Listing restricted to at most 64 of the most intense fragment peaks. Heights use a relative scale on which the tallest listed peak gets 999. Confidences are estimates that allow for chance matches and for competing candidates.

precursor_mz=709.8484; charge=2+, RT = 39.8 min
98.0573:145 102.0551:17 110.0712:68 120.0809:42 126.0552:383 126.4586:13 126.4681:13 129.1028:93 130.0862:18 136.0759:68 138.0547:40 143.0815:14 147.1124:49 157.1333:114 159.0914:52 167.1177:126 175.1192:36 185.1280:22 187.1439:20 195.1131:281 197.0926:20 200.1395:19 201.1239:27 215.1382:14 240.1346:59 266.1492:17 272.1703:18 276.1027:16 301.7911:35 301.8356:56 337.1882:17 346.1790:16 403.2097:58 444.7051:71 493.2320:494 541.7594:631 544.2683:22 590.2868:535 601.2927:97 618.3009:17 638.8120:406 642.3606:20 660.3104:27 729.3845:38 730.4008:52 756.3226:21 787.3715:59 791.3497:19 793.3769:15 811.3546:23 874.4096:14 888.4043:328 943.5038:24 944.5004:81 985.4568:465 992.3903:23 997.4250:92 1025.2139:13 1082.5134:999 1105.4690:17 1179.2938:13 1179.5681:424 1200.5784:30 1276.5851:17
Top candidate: AAPPPPPMQEMPR
Probability: 99%
Could also be: nothing close
Modifications: none
Chemical formula: C62H99N17O17S2
Calculated monoisotopic mass: 1417.6846 Da
Mass error: -1.7 ppm
Explained intensity: 71%
Backbone bonds with an ion: 10 of 12
Protein match: SH3 domain-containing protein (SMACR_07376, A0A8S8ZRZ9)
Organism: Sordaria macrospora
Neutral mass: 1417.682 Da
Ions assigned:
m/z 102.06: imm. E
m/z 143.08: b2
m/z 167.12: int PP-28
m/z 175.12: y1
m/z 195.11: int PP
m/z 240.13: b3
m/z 266.15: int APP
m/z 272.17: y2
m/z 337.19: b4
m/z 403.21: y3
m/z 444.71: y7^2
m/z 493.23: y8^2
m/z 541.76: y9^2
m/z 590.29: y10^2
m/z 638.81: y11^2
m/z 660.31: y5
m/z 791.35: y6
m/z 888.40: y7
m/z 985.46: y8
m/z 1082.51: y9
m/z 1179.57: y10

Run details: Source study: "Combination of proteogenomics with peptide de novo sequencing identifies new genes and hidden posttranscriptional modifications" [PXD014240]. The material is from Sordaria macrospora. Recorded for this sample: strain: R19027 (wild type); genotype: wild type; genome: PRJNA391581; material: mycelium; time: 7 days; medium: BMM liquid medium; method: trypsin digestion, pH 8. Enzymatic digestion was performed using trypsin.